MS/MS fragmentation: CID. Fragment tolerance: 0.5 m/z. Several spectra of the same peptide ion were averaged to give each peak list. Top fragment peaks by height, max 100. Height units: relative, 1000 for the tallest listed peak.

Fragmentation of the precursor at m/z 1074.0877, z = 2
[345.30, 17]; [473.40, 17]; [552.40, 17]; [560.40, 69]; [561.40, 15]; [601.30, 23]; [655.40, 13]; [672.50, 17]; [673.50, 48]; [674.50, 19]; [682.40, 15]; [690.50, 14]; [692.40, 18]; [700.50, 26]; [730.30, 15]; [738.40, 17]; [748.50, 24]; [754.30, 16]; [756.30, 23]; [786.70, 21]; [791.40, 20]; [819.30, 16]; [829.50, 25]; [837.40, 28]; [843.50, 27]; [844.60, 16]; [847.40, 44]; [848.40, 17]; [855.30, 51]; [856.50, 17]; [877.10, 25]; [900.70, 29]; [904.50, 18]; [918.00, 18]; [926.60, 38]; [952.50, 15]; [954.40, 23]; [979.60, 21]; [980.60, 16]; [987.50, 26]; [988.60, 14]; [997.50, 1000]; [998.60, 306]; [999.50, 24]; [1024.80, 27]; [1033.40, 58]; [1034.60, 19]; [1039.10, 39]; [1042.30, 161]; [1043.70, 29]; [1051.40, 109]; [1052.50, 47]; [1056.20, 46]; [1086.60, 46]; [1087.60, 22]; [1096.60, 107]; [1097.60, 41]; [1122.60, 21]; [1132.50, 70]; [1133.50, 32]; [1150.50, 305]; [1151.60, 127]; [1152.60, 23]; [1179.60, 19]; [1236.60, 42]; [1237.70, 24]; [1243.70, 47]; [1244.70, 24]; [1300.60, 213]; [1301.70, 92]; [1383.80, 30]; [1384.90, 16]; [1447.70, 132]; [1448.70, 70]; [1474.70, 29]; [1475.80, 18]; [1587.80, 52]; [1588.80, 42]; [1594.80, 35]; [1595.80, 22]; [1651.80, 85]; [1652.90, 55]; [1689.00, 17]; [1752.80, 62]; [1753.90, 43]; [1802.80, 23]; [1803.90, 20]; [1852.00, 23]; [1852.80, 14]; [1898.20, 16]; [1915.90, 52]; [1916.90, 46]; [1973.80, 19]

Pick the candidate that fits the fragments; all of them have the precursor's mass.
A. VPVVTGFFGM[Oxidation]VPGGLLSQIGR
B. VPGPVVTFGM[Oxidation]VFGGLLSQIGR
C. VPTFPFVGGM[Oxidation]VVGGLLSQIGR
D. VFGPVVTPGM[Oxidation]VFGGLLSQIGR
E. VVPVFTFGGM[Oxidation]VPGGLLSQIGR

VPVVTGFFGM[Oxidation]VPGGLLSQIGR, listed as A. b and y ions with a match: 28 for A, 12 for B, 14 for C, 14 for D and 24 for E.

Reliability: near certain, 99%
Ion assignments:
| m/z | ion |
|---|---|
| 829.50 | b8-H2O |
| 843.50 | y8 |
| 844.60 | y8 M+1 |
| 847.40 | b8 |
| 848.40 | b8 M+1 |
| 877.10 | y17(2+) |
| 926.60 | y18(2+) |
| 979.60 | y10-H2O |
| 980.60 | y10-H2O M+1 |
| 997.50 | y10 |
| 998.60 | y10 M+1 |
| 1033.40 | b10-H2O |
| 1034.60 | b10-H2O M+1 |
| 1051.40 | b10 |
| 1052.50 | b10 M+1 |
| 1096.60 | y11 |
| 1097.60 | y11 M+1 |
| 1122.60 | a11 |
| 1132.50 | b11-H2O |
| 1133.50 | b11-H2O M+1 |
| 1150.50 | b11 |
| 1151.60 | b11 M+1 |
| 1243.70 | y12 |
| 1244.70 | y12 M+1 |
| 1300.60 | y13 |
| 1301.70 | y13 M+1 |
| 1447.70 | y14 |
| 1448.70 | y14 M+1 |
| 1474.70 | b15 |
| 1475.80 | b15 M+1 |
| 1587.80 | b16 |
| 1588.80 | b16 M+1 |
| 1594.80 | y15 |
| 1595.80 | y15 M+1 |
| 1651.80 | y16 |
| 1652.90 | y16 M+1 |
| 1752.80 | y17 |
| 1753.90 | y17 M+1 |
| 1802.80 | b18 |
| 1803.90 | b18 M+1 |
| 1852.00 | y18 |
| 1852.80 | y18 M+1 |
| 1915.90 | b19 |
| 1916.90 | b19 M+1 |